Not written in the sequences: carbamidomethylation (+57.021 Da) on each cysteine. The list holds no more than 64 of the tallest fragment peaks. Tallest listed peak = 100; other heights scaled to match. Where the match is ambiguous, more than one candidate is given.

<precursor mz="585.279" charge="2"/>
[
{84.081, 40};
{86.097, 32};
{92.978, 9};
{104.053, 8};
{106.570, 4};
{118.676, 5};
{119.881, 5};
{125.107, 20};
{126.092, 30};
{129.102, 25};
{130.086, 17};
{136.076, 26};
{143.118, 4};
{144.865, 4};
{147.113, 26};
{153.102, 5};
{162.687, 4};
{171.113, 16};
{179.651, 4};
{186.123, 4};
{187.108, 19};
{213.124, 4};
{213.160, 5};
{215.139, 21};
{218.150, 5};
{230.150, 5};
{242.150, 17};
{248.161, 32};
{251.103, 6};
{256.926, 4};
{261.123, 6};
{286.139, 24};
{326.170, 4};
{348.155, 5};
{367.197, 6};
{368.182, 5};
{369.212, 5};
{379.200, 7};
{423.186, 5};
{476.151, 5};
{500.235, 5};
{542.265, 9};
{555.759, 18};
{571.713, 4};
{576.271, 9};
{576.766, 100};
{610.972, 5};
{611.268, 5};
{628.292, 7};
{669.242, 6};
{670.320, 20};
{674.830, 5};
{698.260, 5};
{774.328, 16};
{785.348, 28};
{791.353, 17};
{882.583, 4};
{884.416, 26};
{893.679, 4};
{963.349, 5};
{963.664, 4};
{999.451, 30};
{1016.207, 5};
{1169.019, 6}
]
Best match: [Acetyl]-KDVDGAYMTK
Confidence in the match: near certain
Calculated monoisotopic mass: 1168.5434 Da | Intensity explained: 63% | Cleavages seen: 8 of 9 | Protein: Keratin, type II cytoskeletal 1 (KRT1, P04264) | Location: 289-298 | Species: Homo sapiens | Observed mass: 1168.543 Da
Annotated peaks: {"y1+": 147.113, "y2+": 248.161, "y3+": 379.200, "y4+": 542.265, "y6+": 670.320, "y7+": 785.348, "y8+": 884.416, "y9+": 999.451, "b1+": 171.113, "b2+": 286.139, "b4+": 500.235, "b6+": 628.292, "b7+": 791.353, "y1-H2O+": 129.102, "y1-NH3+": 130.086, "y2-H2O+": 230.150, "b3-H2O+": 367.197, "b3-NH3+": 368.182, "b6-NH3+": 611.268, "b7-NH3+": 774.328, "a1+": 143.118, "precursor-H2O++": 576.271, "precursor-NH3++": 576.766, "Imm-K-NH3": 84.081, "Imm-M": 104.053, "Imm-Y": 136.076}

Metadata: Taxon: Homo sapiens. Sample details: strain: A549; material: cells; treatment: TNF-alpha; extract: FLAG-TNF receptor complex pull-down, in-gel digestion; method: SILAC labelling; fraction: 7. The proteins had been digested by trypsin. Fragmentation = HCD.